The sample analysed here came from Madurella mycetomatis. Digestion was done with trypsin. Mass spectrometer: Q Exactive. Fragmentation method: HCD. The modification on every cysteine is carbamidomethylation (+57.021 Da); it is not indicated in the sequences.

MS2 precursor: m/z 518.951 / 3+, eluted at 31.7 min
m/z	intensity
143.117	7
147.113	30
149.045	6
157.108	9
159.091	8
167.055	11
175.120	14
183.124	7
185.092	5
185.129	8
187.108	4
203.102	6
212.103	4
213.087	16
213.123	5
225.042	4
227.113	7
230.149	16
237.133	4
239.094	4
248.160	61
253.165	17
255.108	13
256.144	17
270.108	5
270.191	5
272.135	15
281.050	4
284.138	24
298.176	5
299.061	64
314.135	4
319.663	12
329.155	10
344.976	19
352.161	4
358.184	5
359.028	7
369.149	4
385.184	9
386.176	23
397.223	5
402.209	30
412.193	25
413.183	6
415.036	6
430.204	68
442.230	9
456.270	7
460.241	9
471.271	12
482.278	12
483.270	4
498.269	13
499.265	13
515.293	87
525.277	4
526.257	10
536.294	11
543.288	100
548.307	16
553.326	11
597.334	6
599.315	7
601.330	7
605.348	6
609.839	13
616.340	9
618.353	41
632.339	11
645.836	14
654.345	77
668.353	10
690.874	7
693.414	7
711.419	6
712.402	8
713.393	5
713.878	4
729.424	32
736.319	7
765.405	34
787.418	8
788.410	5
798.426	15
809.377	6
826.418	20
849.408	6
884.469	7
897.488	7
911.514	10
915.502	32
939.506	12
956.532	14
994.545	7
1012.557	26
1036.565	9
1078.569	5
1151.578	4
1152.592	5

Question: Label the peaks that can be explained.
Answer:
* 147.113 = y1 +K
* 248.160 = y2 +T
* 460.241 = y4 +PD
* 616.340 = y5 +R
* 729.424 = y6 +L
* 915.502 = y7 +W
* 1012.557 = y8 +P
* 272.135 = b2 +RD
* 329.155 = b3 +G
* 430.204 = b4 +T
* 543.288 = b5 +L
* 826.418 = b7 +PW
* 939.506 = b8 +L
* 548.307 = b9++ +R
* 654.345 = b11++ +PD
* 230.149 = y2-H2O
* 442.230 = y4-H2O
* 599.315 = y5-NH3
* 711.419 = y6-H2O
* 712.402 = y6-NH3
* 897.488 = y7-H2O
* 994.545 = y8-H2O
* 498.269 = y8-NH3++
* 255.108 = b2-NH3
* 412.193 = b4-H2O
* 525.277 = b5-H2O
* 526.257 = b5-NH3
* 1078.569 = b9-NH3
* 645.836 = b11-NH3++
* 402.209 = a4
* 515.293 = a5
* 798.426 = a7
* 911.514 = a8
* 185.092 = internal PD-CO
* 213.087 = internal PD
* 256.144 = internal PW-CO
* 270.191 = internal LR
* 284.138 = internal PW
* 314.135 = internal PDT
* 397.223 = internal LPW
* 456.270 = internal WLR
* 553.326 = internal PWLR
* 765.405 = internal PWLRPD
* 159.091 = imm W

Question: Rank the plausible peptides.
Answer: RDGTLPWLRPDTK
Conf.: almost certain

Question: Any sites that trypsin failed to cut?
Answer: 1, located after R1.

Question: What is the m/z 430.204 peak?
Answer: m/z: 430.204 | Ion: b4 | Description: the first 4 residues (RDGT), charge 1+

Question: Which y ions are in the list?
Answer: y1, y2, y4, y5, y6, y7 and y8.